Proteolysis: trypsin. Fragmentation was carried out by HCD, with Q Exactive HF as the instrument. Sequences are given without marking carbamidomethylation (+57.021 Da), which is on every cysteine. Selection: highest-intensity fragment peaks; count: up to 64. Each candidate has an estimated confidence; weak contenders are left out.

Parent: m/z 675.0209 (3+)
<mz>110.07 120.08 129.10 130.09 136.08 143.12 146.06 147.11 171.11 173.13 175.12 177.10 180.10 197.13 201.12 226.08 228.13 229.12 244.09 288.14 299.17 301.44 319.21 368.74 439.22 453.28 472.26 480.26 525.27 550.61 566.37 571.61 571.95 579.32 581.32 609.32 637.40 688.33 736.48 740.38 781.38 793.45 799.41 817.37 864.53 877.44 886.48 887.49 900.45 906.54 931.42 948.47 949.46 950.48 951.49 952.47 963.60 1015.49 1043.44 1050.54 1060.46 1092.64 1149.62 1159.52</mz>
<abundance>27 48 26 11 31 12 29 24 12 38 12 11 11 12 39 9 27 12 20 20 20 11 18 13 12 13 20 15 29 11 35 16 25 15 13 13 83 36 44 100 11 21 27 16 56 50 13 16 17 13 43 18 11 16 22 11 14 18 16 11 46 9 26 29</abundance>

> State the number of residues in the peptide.
Number of residues: 19.

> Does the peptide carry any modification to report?
Nope.

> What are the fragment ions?
129.10 y1-H2O; 130.09 y1-NH3; 136.08 Y immonium; 143.12 AV-CO internal; 147.11 y1; 171.11 AV internal; 201.12 y2-NH3; 226.08 EN-H2O internal; 228.13 VQ internal; 229.12 VE internal; 244.09 EN internal; 299.17 AVQ internal; 319.21 b7 2+; 368.74 b8 2+; 453.28 b5; 525.27 y5; 566.37 b6; 637.40 b7; 688.33 y6; 736.48 b8; 817.37 y7; 864.53 b9; 931.42 y8; 963.60 b10; 1043.44 y9-NH3; 1060.46 y9; 1092.64 b11; 1159.52 y10

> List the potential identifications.
KGGPIIAVQVENEYGSYAK, 99%

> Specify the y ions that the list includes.
y1, y5, y6, y7, y8, y9 and y10.

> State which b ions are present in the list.
b5, b6, b7, b8, b9, b10 and b11.